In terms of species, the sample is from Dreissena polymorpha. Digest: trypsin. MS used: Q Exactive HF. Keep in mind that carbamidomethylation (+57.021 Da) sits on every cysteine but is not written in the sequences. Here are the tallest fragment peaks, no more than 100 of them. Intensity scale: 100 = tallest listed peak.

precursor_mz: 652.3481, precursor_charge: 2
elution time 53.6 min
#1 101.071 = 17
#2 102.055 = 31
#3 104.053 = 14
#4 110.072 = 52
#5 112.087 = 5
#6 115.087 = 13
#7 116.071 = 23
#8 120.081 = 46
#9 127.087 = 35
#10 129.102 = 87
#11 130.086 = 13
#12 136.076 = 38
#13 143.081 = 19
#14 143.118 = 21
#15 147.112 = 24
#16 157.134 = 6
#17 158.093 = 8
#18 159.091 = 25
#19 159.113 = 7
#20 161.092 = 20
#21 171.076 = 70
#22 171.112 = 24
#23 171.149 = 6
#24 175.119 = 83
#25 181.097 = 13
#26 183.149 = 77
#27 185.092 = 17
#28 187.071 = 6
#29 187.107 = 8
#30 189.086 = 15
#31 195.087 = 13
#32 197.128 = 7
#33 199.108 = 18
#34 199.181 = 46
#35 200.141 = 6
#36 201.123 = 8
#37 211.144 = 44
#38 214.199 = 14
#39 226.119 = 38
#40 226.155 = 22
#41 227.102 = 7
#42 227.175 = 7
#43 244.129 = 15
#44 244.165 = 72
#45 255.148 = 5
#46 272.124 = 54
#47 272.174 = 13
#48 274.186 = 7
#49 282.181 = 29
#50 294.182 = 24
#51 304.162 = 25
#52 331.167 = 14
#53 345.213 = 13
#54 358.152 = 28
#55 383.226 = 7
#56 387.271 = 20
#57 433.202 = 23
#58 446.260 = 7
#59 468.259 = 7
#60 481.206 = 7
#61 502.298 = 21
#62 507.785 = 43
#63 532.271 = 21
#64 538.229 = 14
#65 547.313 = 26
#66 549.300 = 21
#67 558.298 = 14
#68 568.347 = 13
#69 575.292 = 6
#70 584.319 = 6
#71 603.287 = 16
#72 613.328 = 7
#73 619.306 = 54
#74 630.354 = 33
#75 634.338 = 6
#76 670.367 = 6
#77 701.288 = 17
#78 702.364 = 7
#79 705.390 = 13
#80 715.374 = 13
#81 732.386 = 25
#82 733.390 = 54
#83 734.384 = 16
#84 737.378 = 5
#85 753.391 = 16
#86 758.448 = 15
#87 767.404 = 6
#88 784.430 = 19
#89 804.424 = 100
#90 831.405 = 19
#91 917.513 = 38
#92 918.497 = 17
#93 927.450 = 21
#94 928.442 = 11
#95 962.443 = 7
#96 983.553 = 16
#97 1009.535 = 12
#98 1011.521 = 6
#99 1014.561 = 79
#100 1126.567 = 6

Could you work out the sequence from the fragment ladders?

A precursor at m/z 652.3481 with charge 2+ means a neutral mass of 1302.682 Da.

y ions read from the C-terminal end; the starting point is water plus a proton (19.018):
y1 147.112: +128.094 = K
y2 244.165: +97.053 = P
y3 345.213: +101.048 = T
y4 446.260: +101.047 = T
y5 547.313: +101.053 = T
y6 733.390: +186.077 = W
y7 804.424: +71.034 = A
y8 917.513: +113.089 = L/I
y9 1014.561: +97.048 = P
Remaining mass between the last y ion and MH+: 289.13 = an open gap

These singly charged ions give only part of the sequence: [289.13]PLAWTTTPK. I and L are not distinguished.

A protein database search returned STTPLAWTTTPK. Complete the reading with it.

Gap 289.13 -> STT (289.127)
Its calculated mass is 1302.682 Da, and the precursor gives 1302.682.

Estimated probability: 99%
Peak annotations: y1 147.112; y2 244.165; y3 345.213; y4 446.260; y5 547.313; y6 733.390; y7 804.424; y8 917.513; y9 1014.561; y9(2+) 507.785; b2 189.086; y1-18 129.102; y1-17 130.086; y2-18 226.155; y6-18 715.374; y10-18(2+) 549.300; b2-18 171.076; b3-18 272.124; a2 161.092; PLA internal 282.181; TPLA internal 383.226; PLAW internal 468.259; imm. W 159.091